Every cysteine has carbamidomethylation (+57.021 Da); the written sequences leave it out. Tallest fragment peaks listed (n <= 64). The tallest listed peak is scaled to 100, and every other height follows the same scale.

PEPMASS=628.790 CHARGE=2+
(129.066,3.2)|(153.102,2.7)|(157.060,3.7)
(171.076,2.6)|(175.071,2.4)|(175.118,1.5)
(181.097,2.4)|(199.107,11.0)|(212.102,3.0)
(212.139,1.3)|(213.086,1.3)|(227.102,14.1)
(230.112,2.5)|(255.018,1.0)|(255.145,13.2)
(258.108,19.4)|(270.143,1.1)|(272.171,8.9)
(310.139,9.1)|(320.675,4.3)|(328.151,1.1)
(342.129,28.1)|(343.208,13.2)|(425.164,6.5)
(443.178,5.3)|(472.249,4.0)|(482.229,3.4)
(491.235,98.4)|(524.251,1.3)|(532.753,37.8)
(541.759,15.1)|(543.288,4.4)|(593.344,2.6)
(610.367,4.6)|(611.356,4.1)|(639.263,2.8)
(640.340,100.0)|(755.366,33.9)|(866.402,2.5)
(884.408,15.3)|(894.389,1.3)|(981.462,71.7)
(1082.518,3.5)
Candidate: SSTPEDPAEAPR
Certainty: very strong, 99%
Close rivals: none
Calculated mass: 1255.5681 Da; Share of listed intensity explained: 93%; Cleavages seen: 10 of 11; Precursor neutral mass: 1255.565 Da; Order not shown by the fragments: none
Explained peaks: b(2)-H2O 157.06; b(2) 175.07; y(1) 175.12; int. TP-H2O 181.10; int. TP 199.11; int. DP 213.09; int. PE 227.10; y(2)-NH3 255.15; b(3)-H2O 258.11; y(2) 272.17; int. TPE-H2O 310.14; y(6)(2+) 320.68; int. TPE 328.15; int. PED 342.13; y(3) 343.21; int. TPED 443.18; y(4) 472.25; y(9)-H2O(2+) 482.23; y(9)(2+) 491.24; y(10)-H2O(2+) 532.75; y(10)(2+) 541.76; y(5) 543.29; int. PEDPAE 639.26; y(6) 640.34; y(7) 755.37; y(8)-H2O 866.40; y(8) 884.41; y(9) 981.46; y(10) 1082.52

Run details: This one is from Homo sapiens. Dissociation method: HCD.